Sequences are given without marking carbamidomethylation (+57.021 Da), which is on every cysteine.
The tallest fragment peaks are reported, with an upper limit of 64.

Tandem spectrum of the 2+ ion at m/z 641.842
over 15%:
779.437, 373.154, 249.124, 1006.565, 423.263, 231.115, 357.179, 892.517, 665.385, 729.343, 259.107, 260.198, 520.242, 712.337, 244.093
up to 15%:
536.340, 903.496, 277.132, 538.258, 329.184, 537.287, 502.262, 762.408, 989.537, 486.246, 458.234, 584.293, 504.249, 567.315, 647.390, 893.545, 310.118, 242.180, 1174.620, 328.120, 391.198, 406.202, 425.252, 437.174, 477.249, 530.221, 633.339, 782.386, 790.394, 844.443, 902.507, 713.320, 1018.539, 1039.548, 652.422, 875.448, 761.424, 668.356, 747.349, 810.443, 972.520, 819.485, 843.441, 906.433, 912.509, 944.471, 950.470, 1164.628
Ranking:
1) EFNLNELYLK, confident, 99%
Modified residues: none
Explained intensity: 62%
Cleavages seen: 7 of 9
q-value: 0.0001
Measured neutral mass: 1281.669 Da
Identified fragments: 244.093 NE internal, 249.124 a2, 259.107 b2-H2O, 260.198 y2, 357.179 LNE internal, 373.154 b3-H2O, 406.202 ELY internal, 423.263 y3, 486.246 b4-H2O, 504.249 b4, 520.242 NELY internal, 536.340 y4, 647.390 y5-H2O, 665.385 y5, 761.424 y6-H2O, 762.408 y6-NH3, 779.437 y6, 892.517 y7, 989.537 y8-NH3, 1006.565 y8

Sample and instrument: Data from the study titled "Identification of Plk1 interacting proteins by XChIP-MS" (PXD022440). Taxonomy: Xenopus laevis. Formaldehyde cross-linked nuclei, sonication, immunoprecipitation with anti-Plk1 or pre-immune serum on protein A Sepharose, short SDS-PAGE, in-gel trypsin digestion; nanoRSLC C18 75 cm, 180 min gradient, TripleTOF 4600, DDA top 20 CID. The sample: material: chromatin immunoprecipitate from sperm nuclei replicated in egg extract; extract: formaldehyde cross-linked chromatin immunoprecipitation, in-gel tryptic digest. The proteins underwent trypsin digestion. The instrument used was TripleTOF 4600.